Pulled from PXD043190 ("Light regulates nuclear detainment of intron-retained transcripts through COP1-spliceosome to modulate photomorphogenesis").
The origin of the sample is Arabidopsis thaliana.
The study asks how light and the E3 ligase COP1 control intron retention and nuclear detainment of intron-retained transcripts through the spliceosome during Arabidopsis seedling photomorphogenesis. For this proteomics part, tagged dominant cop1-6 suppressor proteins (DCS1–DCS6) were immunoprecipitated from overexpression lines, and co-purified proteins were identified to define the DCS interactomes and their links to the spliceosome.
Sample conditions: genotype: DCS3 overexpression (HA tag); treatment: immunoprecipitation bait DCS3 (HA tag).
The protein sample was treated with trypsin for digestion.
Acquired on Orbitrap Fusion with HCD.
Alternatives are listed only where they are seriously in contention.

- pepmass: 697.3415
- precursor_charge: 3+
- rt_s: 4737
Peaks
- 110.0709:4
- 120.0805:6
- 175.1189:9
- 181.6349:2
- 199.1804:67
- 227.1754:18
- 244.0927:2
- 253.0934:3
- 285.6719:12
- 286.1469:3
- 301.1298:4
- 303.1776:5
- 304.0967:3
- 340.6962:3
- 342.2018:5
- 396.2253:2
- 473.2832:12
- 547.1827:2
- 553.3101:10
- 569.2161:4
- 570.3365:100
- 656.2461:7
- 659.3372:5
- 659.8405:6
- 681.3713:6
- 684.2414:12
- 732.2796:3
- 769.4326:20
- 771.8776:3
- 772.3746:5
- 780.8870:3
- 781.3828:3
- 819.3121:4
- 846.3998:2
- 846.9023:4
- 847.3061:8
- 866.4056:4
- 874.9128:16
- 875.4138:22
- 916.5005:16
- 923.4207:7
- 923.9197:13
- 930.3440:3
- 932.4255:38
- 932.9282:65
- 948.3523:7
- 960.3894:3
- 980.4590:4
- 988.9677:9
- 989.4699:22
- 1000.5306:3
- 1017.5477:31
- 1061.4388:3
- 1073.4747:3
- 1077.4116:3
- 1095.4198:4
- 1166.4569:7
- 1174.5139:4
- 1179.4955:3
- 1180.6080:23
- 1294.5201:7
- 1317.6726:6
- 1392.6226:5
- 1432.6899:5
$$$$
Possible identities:
- LLDGMQDHYTFAQPGIQR [99%]
PTMs: none
Chemical formula: C92H140N26O28S
Calculated monoisotopic mass: 2089.0051 Da
Precursor mass error: -1.2 ppm
Share of listed intensity explained: 84%
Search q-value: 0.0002
Protein match: (thale cress) hypothetical protein (At2g30710, A0A178VNP5)
Species: Arabidopsis thaliana
Observed mass: 2089.003 Da
Peak assignments: imm(H) 110.0709 | imm(F) 120.0805 | y1 175.1189 | a2 199.1804 | b2 227.1754 | int(QD) 244.0927 | int(DH) 253.0934 | y5²⁺ 285.6719 | int(HY) 301.1298 | y2 303.1776 | int(DGM) 304.0967 | b3 342.2018 | int(QPGI) 396.2253 | y4 473.2832 | y5-NH3 553.3101 | y5 570.3365 | y11²⁺ 659.3372 | y11²⁺ isotope 659.8405 | y6-NH3 681.3713 | y7 769.4326 | y13-H2O²⁺ 771.8776 | y13-NH3²⁺ 772.3746 | y13²⁺ 780.8870 | y13²⁺ isotope 781.3828 | y14²⁺ 846.3998 | y14²⁺ isotope 846.9023 | y15-NH3²⁺ 866.4056 | y15²⁺ 874.9128 | y15²⁺ isotope 875.4138 | y8 916.5005 | y16-H2O²⁺ 923.4207 | y16-NH3²⁺ 923.9197 | y16²⁺ 932.4255 | y16²⁺ isotope 932.9282 | y17-NH3²⁺ 980.4590 | y17²⁺ 988.9677 | y9-NH3 1000.5306 | y9 1017.5477 | b9 1073.4747 | b10 1174.5139 | y10 1180.6080 | y11 1317.6726 | b12 1392.6226 | y12 1432.6899